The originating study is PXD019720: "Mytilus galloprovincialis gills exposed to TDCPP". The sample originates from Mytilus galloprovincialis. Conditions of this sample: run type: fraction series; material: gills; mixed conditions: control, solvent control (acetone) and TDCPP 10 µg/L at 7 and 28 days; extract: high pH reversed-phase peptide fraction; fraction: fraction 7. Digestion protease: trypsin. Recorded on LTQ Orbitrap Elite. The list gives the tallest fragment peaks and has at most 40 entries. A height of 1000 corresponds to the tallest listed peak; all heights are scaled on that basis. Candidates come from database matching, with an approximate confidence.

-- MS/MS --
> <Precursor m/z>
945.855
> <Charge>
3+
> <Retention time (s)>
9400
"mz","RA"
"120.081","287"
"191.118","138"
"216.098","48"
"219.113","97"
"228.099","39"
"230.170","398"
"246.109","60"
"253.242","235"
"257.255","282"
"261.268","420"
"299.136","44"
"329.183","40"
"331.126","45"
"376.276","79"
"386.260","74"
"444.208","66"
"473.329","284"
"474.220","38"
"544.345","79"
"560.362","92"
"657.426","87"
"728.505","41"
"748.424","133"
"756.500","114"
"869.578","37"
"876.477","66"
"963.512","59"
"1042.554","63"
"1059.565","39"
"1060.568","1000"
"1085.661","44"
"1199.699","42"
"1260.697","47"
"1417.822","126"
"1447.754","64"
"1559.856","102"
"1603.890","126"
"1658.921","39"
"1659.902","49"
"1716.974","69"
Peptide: FATGSIDTNIVIWK(tmt)PSQGMSPK(tmt)
Est. probability: 99%
PTMs: a TMT 6/10/11-plex tag on K14 and a TMT 6/10/11-plex tag on K22
Explained intensity: 69%
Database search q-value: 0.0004
Protein: Actin-interacting protein 1 (MGAL_10B076930, A0A8B6HDB4)
Location: 541-562
Taxon: Mytilus galloprovincialis
Residues the ladder does not order: F1-A2, T3-V11, G18-M19
Labelled peaks: 120.081 [Imm-F]; 191.118 [a2+]; 216.098 [int(TN)]; 219.113 [b2+]; 228.099 [int(TGS-H2O)]; 230.170 [whole tag]; 246.109 [int(TGS)]; 329.183 [int(TNI)]; 331.126 [int(DTN)]; 376.276 [y1+]; 444.208 [int(IDTN)]; 473.329 [y2+]; 544.345 [int(WK(tmt))]; 560.362 [y3+]; 657.426 [int(IWK(tmt))]; 748.424 [y5+]; 756.500 [int(VIWK(tmt))]; 876.477 [y6+]; 963.512 [y7+]; 1042.554 [y8-H2O+]; 1060.568 [y8+]; 1417.822 [y9+]; 1603.890 [y10+]; 1716.974 [y11+]